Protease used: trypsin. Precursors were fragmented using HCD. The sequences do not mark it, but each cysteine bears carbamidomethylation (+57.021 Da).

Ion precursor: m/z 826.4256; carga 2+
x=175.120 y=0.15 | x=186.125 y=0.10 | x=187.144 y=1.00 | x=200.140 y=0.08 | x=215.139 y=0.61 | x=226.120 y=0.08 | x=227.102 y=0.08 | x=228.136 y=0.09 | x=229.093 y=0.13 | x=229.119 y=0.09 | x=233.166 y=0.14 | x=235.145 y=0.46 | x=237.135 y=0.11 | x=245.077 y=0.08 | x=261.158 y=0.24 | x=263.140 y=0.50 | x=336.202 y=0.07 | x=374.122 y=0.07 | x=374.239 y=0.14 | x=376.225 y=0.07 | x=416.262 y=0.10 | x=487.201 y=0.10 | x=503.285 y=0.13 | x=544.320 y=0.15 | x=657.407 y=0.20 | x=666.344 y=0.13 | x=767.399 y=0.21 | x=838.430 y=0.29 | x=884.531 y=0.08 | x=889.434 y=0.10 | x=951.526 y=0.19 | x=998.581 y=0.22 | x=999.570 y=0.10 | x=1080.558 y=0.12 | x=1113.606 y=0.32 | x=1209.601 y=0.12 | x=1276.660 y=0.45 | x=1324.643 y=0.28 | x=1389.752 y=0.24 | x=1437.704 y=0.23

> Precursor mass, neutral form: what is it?
Result 1650.837 Da; calc: (m/z − 1.00728) × 2.

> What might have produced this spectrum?
TLLDEEIATYELNK
Confidence in the match: very strong, 99%
Alternatives: none

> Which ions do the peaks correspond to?
a2 at 187.144; LN-CO internal at 200.140; b2 at 215.139; LN internal at 228.136; LD internal at 229.119; DE internal at 245.077; y2 at 261.158; DEE internal at 374.122; y3 at 374.239; LDEE internal at 487.201; y4 at 503.285; y5 at 666.344; y6 at 767.399; y7 at 838.430; y8 at 951.526; y9 at 1080.558; y10 at 1209.601; y11 at 1324.643; y12 at 1437.704

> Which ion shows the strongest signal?
m/z 187.144 is a2: the first 2 residues (TL), charge 1+, minus CO.

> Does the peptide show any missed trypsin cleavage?
None.

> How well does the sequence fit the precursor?
Theory gives m/z 826.4249; the error is then +0.9 ppm.

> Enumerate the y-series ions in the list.
y2, y3, y4, y5, y6, y7, y8, y9, y10, y11 and y12.